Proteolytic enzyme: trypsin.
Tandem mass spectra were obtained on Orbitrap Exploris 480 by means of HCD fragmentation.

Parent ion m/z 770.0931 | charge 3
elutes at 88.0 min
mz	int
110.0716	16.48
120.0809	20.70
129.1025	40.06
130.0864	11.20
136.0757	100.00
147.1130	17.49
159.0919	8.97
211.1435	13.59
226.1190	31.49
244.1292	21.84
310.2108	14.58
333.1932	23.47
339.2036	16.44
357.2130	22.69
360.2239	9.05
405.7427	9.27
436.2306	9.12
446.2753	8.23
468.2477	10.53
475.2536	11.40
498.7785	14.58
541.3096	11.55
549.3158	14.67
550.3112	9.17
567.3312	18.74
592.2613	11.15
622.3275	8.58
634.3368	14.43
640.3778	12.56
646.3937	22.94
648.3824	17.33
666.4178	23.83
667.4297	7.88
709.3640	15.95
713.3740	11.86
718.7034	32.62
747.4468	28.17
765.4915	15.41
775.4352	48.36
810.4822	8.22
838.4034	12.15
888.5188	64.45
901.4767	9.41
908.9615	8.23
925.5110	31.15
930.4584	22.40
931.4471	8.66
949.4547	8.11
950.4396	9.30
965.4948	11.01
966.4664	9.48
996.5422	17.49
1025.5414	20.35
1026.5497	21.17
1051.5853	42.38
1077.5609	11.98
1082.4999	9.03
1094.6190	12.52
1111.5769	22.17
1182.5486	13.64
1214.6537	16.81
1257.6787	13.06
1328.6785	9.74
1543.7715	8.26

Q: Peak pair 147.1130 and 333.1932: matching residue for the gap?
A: Between the peaks lies a gap of 186.0802, matching tryptophan (W), for which the residue mass is 186.0793.

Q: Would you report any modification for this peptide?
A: No, nothing to report.

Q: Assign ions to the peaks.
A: 136.0757 -> imm Y, 888.5188 -> y7, 775.4352 -> y6, 1051.5853 -> y8, 129.1025 -> y1-H2O, 226.1190 -> b2-H2O, 666.4178 -> b6, 333.1932 -> y2, 646.3937 -> y5, 357.2130 -> b3, 244.1292 -> b2, 147.1130 -> y1, 1214.6537 -> y9, 339.2036 -> b3-H2O, 765.4915 -> b7, 310.2108 -> int PIV, 211.1435 -> int IP, 1257.6787 -> b12, 1094.6190 -> b11, 130.0864 -> y1-NH3, 1328.6785 -> y10, 159.0919 -> imm W, 1543.7715 -> y13, 446.2753 -> y3

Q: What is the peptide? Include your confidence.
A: {"DKIPIVVGGTNYYIESLLWK": 0.99}
Apparently also in the isolation window: GAHGIIVVYDVTDQESFNNVK/3 at m/z 769.05, with 360.2239 -> y3, 436.2306 -> b5, 549.3158 -> b6, 648.3824 -> b7, 747.4468 -> b8, 1025.5414 -> b10